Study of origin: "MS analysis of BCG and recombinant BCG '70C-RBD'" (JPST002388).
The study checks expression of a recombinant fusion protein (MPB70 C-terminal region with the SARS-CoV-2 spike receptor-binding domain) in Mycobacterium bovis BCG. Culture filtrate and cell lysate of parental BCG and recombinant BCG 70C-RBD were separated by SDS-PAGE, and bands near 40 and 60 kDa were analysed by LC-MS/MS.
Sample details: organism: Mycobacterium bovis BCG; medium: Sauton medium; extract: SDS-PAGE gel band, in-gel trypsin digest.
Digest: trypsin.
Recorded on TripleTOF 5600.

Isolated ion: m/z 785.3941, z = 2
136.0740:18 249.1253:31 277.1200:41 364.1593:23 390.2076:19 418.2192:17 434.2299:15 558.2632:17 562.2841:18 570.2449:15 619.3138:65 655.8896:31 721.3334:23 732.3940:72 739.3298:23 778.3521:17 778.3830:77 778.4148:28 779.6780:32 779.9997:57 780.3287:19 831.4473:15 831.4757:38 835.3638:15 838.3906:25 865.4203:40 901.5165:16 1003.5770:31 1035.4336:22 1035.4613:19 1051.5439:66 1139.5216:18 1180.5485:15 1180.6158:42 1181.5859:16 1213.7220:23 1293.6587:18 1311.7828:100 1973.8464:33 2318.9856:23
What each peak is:
434.2299 y(4)
562.2841 y(5)
619.3138 y(6)
732.3940 y(7)
831.4473 y(8)
1051.5439 y(10)
1293.6587 y(12)
277.1200 b(2)
390.2076 b(3)
739.3298 b(6)
838.3906 b(7)
558.2632 b(5)-H2O
721.3334 b(6)-H2O
249.1253 a(2)
136.0740 imm Y
Call: EFLEGYVIGQDTAK
Match confidence: very high
Modified residues: none; Chemical formula: C71H108N16O24; Monoisotopic mass: 1568.7722 Da; Mass error: +0.9 ppm; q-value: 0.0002; Residues whose order the peaks leave open: E1-F2, G5-Y6, D11-K14